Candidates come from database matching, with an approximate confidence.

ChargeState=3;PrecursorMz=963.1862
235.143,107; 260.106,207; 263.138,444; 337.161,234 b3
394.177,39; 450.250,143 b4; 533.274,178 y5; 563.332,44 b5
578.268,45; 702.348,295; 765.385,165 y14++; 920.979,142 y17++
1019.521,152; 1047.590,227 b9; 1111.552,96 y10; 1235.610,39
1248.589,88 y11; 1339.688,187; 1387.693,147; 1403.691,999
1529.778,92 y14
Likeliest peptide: AQHILKEQVPITPIAHSTVYQPMSAK
ID confidence: probable
Formula: C130H211N35O37S; Error: -2.0 ppm; Explained intensity: 35%; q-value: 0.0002; Precursor neutral mass: 2886.537 Da; Order not shown by the fragments: A1-H3, K6-V9, P10-T12, P13-A15, S17-Q21, P22-K26

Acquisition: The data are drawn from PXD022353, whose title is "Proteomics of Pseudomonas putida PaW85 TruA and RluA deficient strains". The material is from Pseudomonas putida KT2440. Sample conditions: strain: PaW85 (KT2440 isogenic); material: whole cells; genotype: wild type; medium: M9 glucose + casamino acids; time: mid-log phase. Proteins were cut into peptides with trypsin. Data acquired on LTQ Orbitrap XL.